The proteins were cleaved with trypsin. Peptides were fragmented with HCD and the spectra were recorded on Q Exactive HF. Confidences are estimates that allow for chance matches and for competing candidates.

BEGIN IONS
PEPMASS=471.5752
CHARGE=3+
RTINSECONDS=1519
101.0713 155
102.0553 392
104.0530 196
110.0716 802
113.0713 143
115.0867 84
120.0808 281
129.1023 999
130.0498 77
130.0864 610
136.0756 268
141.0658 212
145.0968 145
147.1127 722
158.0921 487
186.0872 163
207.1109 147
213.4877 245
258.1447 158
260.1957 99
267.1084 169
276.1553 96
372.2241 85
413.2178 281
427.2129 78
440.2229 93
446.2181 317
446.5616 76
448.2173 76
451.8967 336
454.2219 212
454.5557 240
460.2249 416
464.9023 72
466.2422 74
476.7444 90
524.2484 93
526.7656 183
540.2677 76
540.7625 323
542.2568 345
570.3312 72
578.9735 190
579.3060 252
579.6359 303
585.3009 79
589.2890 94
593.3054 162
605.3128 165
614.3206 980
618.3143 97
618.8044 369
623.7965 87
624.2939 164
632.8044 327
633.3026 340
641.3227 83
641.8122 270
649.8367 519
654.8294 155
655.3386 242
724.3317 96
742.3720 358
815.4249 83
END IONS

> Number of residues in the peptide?
12 amino acid residues.

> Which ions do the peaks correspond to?
y1+ 147.1127 | y2+ 276.1553 | y3+ 413.2178 | y3++ 207.1109 | y4+ 542.2568 | y5+ 655.3386 | y6+ 742.3720 | y10++ 614.3206 | y11++ 649.8367 | b2+ 186.0872 | y1-H2O+ 129.1023 | y1-NH3+ 130.0864 | y2-H2O+ 258.1447 | y4-H2O+ 524.2484 | y10-H2O++ 605.3128 | y11-NH3++ 641.3227 | a2+ 158.0921 | internal EH 267.1084 | immonium E 102.0553 | immonium H 110.0716

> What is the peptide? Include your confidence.
NASRIESLEHEK
Estimated confidence: firm, 99%

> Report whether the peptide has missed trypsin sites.
The number of missed sites is 1: after R4.

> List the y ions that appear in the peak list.
y1, y2, y3, y4, y5, y6, y10 and y11.